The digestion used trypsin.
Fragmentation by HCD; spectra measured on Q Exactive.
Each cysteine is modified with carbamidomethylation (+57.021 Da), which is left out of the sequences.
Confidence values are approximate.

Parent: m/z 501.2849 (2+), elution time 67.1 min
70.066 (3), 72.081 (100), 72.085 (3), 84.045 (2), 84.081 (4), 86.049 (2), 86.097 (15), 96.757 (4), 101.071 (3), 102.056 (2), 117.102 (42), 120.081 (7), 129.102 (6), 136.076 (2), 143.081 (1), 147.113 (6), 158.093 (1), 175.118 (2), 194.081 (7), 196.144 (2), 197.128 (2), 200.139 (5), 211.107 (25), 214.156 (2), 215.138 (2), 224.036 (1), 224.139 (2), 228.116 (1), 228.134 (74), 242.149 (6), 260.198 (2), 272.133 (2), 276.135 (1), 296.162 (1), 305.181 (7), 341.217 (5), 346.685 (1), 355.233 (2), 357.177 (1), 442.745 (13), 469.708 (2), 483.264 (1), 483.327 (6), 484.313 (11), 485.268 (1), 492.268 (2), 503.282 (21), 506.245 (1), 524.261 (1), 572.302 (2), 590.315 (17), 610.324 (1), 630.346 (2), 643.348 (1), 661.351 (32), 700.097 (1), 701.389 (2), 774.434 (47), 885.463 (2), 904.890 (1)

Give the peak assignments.
mz,ion
147.113,y1
305.181,y3
503.282,y5
590.315,y6
661.351,y7
774.434,y8
228.134,b2
341.217,b3
129.102,y1-H2O
485.268,y5-H2O
572.302,y6-H2O
885.463,y9-NH3
442.745,y9-H2O^2
211.107,b2-NH3
200.139,a2
214.156,QI-CO internal
242.149,QI internal
357.177,ASPT internal
70.066,Imm-P
72.081,Imm-V
84.045,Imm-Q-NH3
84.081,Imm-K-NH3
86.097,Imm-L/I
101.071,Imm-Q

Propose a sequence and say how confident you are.
VQIASPTGTK
Reliability: 0.99
Competing matches: none